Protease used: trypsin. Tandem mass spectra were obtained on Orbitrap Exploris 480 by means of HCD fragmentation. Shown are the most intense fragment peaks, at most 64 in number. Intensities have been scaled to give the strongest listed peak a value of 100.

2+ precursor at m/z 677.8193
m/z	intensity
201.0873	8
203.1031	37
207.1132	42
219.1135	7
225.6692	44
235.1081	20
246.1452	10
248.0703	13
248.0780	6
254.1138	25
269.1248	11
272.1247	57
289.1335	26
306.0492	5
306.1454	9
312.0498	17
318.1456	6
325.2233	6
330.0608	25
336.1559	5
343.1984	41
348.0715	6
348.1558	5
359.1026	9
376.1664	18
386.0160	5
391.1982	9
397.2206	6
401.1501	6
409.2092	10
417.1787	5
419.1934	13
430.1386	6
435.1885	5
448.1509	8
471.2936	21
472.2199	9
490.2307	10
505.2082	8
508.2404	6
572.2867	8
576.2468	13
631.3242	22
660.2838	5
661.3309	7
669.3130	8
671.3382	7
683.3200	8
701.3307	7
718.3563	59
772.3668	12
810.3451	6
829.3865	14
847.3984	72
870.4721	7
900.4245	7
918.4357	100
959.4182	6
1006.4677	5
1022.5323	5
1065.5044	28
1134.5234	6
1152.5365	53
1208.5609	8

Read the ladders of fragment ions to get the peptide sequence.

Taking the precursor at m/z 677.8193 with its charge of 2+, we get a neutral mass of 1353.624 Da.

From a start of water plus a proton (19.018), the y ions read from the C-terminal end:
y2 246.1452: +227.1274 = a gap that may be A + R, or L/I + N, or Q + V (this step gives no order)
y3 343.1984: +97.0532 = P
y4 471.2936: +128.0952 = K
y5 631.3242: +160.0306 = C(+57.02)
y6 718.3563: +87.0321 = S
y7 847.3984: +129.0421 = E
y8 918.4357: +71.0373 = A
y9 1065.5044: +147.0687 = F
y10 1152.5365: +87.0321 = S
Step from the last y ion to MH+: 202.09 = a gap that may be A + M, or T + T (this step gives no order)

The b ions, taken from the N-terminus, build up from a proton (1.007):
b2 203.1031: +202.0958 = a gap that may be A + M, or T + T (this step gives no order)
b? 508.2404: +305.1373 = an unresolved gap
b? 1208.5609: +700.3205 = an unresolved gap
From the last b ion to the whole peptide (MH+, less water): 128.06 = Q

Given the precursor mass, the b ion at 1208.5609 and the y ion at 246.1452 break bonds that are 99.07 apart: V

Partial sequence: (202.0958 Da)SFAESC(cam)KPVQ.

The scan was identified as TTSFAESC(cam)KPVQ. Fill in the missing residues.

TT weighs 202.095, for the gap of 202.0958.
Peptide mass: 1353.623 Da (calculated).

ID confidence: secure, 99%
What each peak is:
| m/z | ion |
|---|---|
| 201.0873 | internal AE |
| 203.1031 | b2 |
| 207.1132 | internal SF-28 |
| 219.1135 | internal FA |
| 235.1081 | internal SF |
| 246.1452 | y2 |
| 248.0703 | internal SC(cam) |
| 272.1247 | b3-18 |
| 289.1335 | internal C(cam)K |
| 306.1454 | internal SFA |
| 318.1456 | internal TSF-18 |
| 325.2233 | internal KPV |
| 336.1559 | internal TSF |
| 343.1984 | y3 |
| 348.1558 | internal FAE |
| 376.1664 | internal SC(cam)K |
| 419.1934 | b4-18 |
| 435.1885 | internal SFAE |
| 448.1509 | internal AESC(cam) |
| 471.2936 | y4 |
| 490.2307 | b5-18 |
| 505.2082 | internal ESC(cam)K |
| 508.2404 | b5 |
| 631.3242 | y5 |
| 669.3130 | prec-17^2 |
| 701.3307 | y6-17 |
| 718.3563 | y6 |
| 829.3865 | y7-18 |
| 847.3984 | y7 |
| 900.4245 | y8-18 |
| 918.4357 | y8 |
| 1065.5044 | y9 |
| 1134.5234 | y10-18 |
| 1152.5365 | y10 |
| 1208.5609 | b11 |